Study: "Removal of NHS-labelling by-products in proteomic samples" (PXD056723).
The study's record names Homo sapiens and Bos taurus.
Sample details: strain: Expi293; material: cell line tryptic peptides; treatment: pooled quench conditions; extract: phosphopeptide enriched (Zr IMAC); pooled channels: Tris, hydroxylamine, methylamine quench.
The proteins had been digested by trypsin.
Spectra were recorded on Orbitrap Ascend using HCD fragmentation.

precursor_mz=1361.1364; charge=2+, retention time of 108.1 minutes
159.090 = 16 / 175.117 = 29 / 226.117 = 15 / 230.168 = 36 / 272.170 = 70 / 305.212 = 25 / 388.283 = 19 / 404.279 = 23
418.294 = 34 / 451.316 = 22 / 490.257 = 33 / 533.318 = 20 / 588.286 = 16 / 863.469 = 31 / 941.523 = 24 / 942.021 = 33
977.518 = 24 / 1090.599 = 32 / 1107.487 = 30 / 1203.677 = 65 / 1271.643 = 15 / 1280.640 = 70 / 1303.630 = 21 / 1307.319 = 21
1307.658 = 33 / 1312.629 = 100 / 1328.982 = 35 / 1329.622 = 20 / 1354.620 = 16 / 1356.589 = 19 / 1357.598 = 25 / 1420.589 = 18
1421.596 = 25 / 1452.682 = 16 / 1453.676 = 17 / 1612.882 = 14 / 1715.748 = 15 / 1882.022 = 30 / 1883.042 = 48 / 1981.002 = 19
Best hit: (tmtpro)-LQTTDNLLPM(ox)S(ph)PEEFDEVSR (prob. 90%)
Calculated mass: 2720.2577 Da
Intensity explained: 30%
Backbone bonds with an ion: 8 of 19
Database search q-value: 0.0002
Precursor neutral mass: 2720.258 Da
Fragment matches: 175.117 is y1, 490.257 is y4, 1107.487 is y9, 418.294 is b1, 863.469 is b5, 977.518 is b6, 1090.599 is b7, 1203.677 is b8, 1420.589 is y12-H3PO4, 305.212 is whole tag, 1421.596 is y12-H3PO4 isotope